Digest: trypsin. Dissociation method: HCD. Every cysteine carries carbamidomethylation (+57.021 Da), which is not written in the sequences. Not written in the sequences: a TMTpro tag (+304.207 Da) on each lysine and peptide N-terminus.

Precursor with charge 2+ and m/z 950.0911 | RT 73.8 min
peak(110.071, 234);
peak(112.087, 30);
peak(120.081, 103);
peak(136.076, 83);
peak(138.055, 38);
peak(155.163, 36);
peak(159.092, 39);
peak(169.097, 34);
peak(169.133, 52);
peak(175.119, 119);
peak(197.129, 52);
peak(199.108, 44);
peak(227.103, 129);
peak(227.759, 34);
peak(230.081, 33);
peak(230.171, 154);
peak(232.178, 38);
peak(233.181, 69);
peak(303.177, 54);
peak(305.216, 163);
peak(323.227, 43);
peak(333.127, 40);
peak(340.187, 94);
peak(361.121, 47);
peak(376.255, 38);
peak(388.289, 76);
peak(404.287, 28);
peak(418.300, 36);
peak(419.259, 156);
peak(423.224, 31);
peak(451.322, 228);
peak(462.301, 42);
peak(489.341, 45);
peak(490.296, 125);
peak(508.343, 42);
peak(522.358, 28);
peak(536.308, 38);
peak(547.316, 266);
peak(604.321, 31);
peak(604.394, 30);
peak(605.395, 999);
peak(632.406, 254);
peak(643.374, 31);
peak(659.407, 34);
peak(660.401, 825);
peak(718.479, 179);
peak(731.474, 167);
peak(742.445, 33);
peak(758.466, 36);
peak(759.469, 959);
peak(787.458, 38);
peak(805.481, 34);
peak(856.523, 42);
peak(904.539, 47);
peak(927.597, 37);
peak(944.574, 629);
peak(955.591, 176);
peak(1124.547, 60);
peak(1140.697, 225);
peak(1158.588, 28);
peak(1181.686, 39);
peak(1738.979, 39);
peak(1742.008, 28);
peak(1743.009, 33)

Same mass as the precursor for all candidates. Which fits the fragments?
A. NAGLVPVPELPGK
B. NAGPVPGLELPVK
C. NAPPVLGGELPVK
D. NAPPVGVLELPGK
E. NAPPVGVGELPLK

NAGLVPVPELPGK (A).

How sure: probable, 90%
What each peak is:
mz,ion
169.13,internal-VP-CO
197.13,internal-VP
199.11,internal-PE-CO
227.10,internal-PE
305.22,tag ion
340.19,internal-PEL
419.26,b1
423.22,internal-PVPE
451.32,y1
462.30,a2
490.30,b2
508.34,y2
536.31,internal-PVPEL
547.32,b3
605.40,y3
632.41,a4
643.37,b4-NH3
660.40,b4
718.48,y4
731.47,a5
742.45,b5-NH3
759.47,b5
856.52,b6
927.60,a7
944.57,y6
955.59,b7
1140.70,y8
1181.69,b9